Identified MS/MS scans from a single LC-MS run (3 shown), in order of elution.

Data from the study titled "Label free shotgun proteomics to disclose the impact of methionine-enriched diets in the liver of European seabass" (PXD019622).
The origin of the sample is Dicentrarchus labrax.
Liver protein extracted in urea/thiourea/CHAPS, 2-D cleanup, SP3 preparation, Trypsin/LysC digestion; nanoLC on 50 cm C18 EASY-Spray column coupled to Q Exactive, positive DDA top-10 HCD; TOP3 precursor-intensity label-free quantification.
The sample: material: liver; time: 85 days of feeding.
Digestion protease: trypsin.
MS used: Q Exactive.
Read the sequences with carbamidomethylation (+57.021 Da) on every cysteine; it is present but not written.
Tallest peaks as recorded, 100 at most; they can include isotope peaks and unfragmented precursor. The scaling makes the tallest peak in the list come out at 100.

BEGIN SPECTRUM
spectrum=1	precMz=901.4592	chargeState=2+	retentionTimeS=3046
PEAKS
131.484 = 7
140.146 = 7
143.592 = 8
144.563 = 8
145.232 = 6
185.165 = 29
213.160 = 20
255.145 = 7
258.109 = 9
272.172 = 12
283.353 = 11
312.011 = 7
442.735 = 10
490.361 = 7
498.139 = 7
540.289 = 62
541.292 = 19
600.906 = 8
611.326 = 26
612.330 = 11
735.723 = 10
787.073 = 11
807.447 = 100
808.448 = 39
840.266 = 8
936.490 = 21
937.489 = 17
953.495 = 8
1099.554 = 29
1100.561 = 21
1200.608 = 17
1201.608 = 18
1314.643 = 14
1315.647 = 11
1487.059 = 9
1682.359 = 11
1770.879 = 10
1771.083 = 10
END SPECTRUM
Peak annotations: 272.172: y2, 540.289: y5, 611.326: y6, 807.447: y8, 936.490: y9, 1099.554: y10, 1200.608: y11, 1314.643: y12, 213.160: b2, 255.145: y2-NH3, 185.165: a2, 541.292: y5 iso1, 612.330: y6 iso1, 808.448: y8 iso1, 937.489: y9 iso1, 1100.561: y10 iso1, 1201.608: y11 iso1, 1315.647: y12 iso1
Shortlist:
#1 LVSTSNTYEPVAPGNPR 99%
Molecular formula: C78H124N22O27
Precursor mass error: +1.8 ppm

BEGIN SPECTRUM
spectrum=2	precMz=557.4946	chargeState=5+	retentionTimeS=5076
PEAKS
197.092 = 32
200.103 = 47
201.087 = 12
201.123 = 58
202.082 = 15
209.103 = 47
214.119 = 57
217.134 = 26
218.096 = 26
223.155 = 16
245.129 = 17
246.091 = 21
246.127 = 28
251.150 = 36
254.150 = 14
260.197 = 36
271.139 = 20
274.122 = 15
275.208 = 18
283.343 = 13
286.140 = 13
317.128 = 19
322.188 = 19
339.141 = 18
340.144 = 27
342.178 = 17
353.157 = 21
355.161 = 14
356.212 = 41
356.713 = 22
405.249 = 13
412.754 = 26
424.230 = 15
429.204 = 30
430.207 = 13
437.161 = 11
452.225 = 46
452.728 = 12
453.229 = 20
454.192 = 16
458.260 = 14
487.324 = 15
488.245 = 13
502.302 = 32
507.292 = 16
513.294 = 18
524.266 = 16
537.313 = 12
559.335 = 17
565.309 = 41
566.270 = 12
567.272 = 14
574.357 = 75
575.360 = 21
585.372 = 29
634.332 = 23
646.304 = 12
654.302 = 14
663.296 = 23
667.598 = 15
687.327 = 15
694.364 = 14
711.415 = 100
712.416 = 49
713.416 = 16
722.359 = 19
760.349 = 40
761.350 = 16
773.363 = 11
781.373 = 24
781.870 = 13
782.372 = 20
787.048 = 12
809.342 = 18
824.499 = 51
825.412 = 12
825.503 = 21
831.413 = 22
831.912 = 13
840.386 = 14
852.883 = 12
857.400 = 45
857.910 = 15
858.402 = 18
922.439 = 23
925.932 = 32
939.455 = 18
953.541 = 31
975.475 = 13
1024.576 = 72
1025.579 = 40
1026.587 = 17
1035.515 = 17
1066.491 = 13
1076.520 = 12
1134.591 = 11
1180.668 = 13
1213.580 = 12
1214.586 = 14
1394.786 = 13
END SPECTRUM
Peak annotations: 260.197: y2, 487.324: y4, 574.357: y5, 711.415: y6, 356.212: y6^2, 824.499: y7, 412.754: y7^2, 953.541: y8, 1024.576: y9, 1180.668: y11, 214.119: b2, 939.455: b8, 197.092: b2-NH3, 809.342: b7-NH3, 687.327: b13-NH3^2, 271.139: internal-VNG, 317.128: internal-NMA, 322.188: internal-AHL, 339.141: internal-HSN, 340.144: internal-MAH, 342.178: internal-AVNG, 353.157: internal-GSHA, 452.225: internal-IHSN, 453.229: internal-MAHL, 524.266: internal-HLCI, 356.713: y6^2 iso1, 575.360: y5 iso1, 712.416: y6 iso1, 713.416: y6 iso2, 825.503: y7 iso1, 1025.579: y9 iso1, 1026.587: y9 iso2
Shortlist:
#1 VNMAHLCIVGSHAVNGVAEIHSNIIK 90%
Molecular formula: C120H199N37O35S2
Precursor mass error: -0.2 ppm

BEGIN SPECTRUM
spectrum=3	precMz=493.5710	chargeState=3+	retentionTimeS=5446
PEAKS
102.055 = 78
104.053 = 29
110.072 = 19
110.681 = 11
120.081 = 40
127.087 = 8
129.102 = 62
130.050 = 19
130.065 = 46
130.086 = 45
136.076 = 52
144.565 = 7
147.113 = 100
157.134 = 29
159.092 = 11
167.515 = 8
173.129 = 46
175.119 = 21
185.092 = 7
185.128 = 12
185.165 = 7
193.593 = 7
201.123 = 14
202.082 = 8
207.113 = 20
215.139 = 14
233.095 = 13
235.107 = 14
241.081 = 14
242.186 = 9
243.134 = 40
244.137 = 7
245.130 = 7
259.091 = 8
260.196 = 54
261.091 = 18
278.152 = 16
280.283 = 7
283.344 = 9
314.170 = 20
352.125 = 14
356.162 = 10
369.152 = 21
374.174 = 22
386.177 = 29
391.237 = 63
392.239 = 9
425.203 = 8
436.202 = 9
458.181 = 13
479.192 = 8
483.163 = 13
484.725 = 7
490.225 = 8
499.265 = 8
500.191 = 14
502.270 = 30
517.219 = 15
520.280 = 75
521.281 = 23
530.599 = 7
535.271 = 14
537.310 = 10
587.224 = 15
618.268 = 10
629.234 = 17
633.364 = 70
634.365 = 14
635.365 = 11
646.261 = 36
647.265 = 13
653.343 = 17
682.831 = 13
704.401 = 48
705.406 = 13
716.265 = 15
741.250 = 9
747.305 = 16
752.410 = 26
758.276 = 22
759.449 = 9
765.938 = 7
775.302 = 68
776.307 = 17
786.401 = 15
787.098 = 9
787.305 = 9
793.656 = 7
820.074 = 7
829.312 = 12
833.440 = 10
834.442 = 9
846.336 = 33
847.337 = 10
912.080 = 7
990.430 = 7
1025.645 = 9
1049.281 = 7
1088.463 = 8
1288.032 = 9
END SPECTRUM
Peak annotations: 147.113: y1, 260.196: y2, 391.237: y3, 520.280: y4, 633.364: y5, 704.401: y6, 833.440: y7, 682.831: y11^2, 386.177: b3, 193.593: b3^2, 517.219: b4, 646.261: b5, 775.302: b6, 846.336: b7, 1088.463: b9, 129.102: y1-H2O, 130.086: y1-NH3, 242.186: y2-H2O, 502.270: y4-H2O, 369.152: b3-NH3, 500.191: b4-NH3, 629.234: b5-NH3, 758.276: b6-NH3, 829.312: b7-NH3, 202.082: a2, 618.268: a5, 747.305: a6, 157.134: internal-AL-CO, 185.128: internal-AL, 215.139: internal-LE-CO, 233.095: internal-ME-CO, 241.081: internal-EE-H2O, 243.134: internal-LE, 245.130: internal-ML, 259.091: internal-EE, 261.091: internal-ME, 314.170: internal-EAL, 356.162: internal-LEM-H2O, 374.174: internal-LEM, 102.055: Imm-E, 104.053: Imm-M, 244.137: internal-LE iso1, 392.239: y3 iso1, 521.281: y4 iso1, 634.365: y5 iso1, 635.365: y5 iso2, 647.265: b5 iso1, 705.406: y6 iso1, 776.307: b6 iso1, 834.442: y7 iso1, 847.337: b7 iso1
Shortlist:
#1 NDRMEEALEMLK 99%
Molecular formula: C60H103N17O22S2
Precursor mass error: +0.5 ppm